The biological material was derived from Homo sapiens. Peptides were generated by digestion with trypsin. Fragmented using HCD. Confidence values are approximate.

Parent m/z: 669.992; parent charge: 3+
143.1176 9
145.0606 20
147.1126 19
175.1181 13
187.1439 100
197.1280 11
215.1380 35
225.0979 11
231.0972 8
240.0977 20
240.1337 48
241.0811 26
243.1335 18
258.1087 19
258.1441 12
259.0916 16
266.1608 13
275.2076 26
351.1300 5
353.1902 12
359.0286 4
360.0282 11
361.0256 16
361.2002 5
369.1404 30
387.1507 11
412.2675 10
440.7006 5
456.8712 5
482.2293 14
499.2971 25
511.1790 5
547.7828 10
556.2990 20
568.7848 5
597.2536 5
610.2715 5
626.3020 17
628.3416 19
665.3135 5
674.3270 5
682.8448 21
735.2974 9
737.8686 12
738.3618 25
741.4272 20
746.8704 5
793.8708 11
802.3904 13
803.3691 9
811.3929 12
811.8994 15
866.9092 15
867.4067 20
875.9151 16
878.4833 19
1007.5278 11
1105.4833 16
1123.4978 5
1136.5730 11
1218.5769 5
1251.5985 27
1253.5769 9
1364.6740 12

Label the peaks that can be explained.
147.1126 y1 +K | 275.2076 y2 +K | 412.2675 y3 +H | 499.2971 y4 +S | 628.3416 y5 +E | 741.4272 y6 +L | 878.4833 y7 +H | 1007.5278 y8 +E | 1136.5730 y9 +E | 568.7848 y9²⁺ | 1251.5985 y10 +D | 626.3020 y10²⁺ | 1364.6740 y11 +L | 682.8448 y11²⁺ | 746.8704 y12²⁺ +Q | 811.3929 y13²⁺ +E | 875.9151 y14²⁺ +E | 145.0606 b1 +[+43.0058]-T | 258.1441 b2 +I | 674.3270 y11-NH3²⁺ | 737.8686 y12-H2O²⁺ | 738.3618 y12-NH3²⁺ | 802.3904 y13-H2O²⁺ | 866.9092 y14-H2O²⁺ | 867.4067 y14-NH3²⁺ | 240.1337 b2-H2O | 215.1380 int(IE-CO) | 225.0979 int(SH) | 231.0972 int(EE-CO) | 240.0977 int(EQ-H2O) | 241.0811 int(EE-H2O) | 243.1335 int(IE) | 258.1087 int(EQ) | 259.0916 int(EE) | 266.1608 int(HK) | 353.1902 int(SHK) | 369.1404 int(EEQ-H2O) | 387.1507 int(EEQ) | 511.1790 int(DEEH) | 811.8994 y13²⁺ iso1

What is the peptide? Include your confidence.
[+43.0058]-TIEEQLDEEHLESHKK 0.99

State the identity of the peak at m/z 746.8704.
At m/z 746.8704: y12²⁺, corresponding to the last 12 residues (QLDEEHLESHKK), charge 2+.

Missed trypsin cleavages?
Cleavage was missed after K15, for a total of 1.

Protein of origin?
PALM2-AKAP2 fusion protein (PALM2AKAP2, Q9Y2D5), residues 480 to 495.